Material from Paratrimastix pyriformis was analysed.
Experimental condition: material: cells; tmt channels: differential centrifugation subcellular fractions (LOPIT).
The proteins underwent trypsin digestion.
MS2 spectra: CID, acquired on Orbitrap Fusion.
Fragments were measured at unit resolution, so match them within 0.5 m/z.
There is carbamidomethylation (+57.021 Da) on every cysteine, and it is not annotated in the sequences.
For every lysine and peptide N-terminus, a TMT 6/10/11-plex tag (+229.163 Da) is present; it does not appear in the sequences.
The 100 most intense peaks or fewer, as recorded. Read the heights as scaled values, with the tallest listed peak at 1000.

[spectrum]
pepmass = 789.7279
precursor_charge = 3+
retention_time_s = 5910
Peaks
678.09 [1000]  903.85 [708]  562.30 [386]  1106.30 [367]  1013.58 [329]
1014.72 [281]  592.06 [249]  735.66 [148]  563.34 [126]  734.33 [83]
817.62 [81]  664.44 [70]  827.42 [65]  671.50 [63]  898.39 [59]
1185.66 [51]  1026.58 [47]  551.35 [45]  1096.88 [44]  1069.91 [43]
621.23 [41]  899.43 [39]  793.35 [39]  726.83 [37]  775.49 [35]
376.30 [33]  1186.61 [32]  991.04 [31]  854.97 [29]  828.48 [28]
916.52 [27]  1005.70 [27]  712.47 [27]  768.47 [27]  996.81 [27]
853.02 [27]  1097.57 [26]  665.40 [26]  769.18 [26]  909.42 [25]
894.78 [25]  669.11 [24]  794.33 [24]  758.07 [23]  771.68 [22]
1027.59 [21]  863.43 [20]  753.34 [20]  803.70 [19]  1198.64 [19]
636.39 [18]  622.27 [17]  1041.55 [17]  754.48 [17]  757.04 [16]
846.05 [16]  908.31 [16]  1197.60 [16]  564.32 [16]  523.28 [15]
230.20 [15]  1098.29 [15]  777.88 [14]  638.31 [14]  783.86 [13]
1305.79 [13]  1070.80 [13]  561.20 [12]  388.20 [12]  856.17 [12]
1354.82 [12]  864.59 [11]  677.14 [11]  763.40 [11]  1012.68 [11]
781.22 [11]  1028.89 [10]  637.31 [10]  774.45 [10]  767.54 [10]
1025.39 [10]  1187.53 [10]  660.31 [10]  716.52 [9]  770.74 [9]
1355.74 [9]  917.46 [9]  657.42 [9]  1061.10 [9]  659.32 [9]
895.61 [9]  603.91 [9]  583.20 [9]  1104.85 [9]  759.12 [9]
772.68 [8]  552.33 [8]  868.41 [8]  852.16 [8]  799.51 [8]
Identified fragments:
y9²⁺: 678.09
b14²⁺: 903.85
y2: 562.30
b7: 1013.58
y7²⁺: 592.06
y10²⁺: 735.66
y2 13C: 563.34
y4: 734.33
b12²⁺: 817.62
b4: 664.44
b5: 827.42
b10²⁺: 671.50
b6: 898.39
b9: 1185.66
y6: 1026.58
b3: 551.35
b6 13C: 899.43
y1: 376.30
b9 13C: 1186.61
b5 13C: 828.48
b4 13C: 665.40
y6 13C: 1027.59
y5: 863.43
y5 13C: 864.59
b3 13C: 552.33
Candidate: GTYIYAN[Deamidated]GDRYEGDWK [secure]
Modified residues: deamidation on N7
Formula: C102[13C]8H157N23[15N]2O33
Precursor error: +1.4 ppm
Intensity explained: 66%
Bond coverage: 11 of 15
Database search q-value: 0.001
Protein match: Phosphatidylinositol-4-phosphate 5-kinase (PAPYR_4355, A0ABQ8UMC9)
Position in protein: 97-112
Taxon: Paratrimastix pyriformis
Order taken from the database: G1-Y3, G8-D9, G13-D14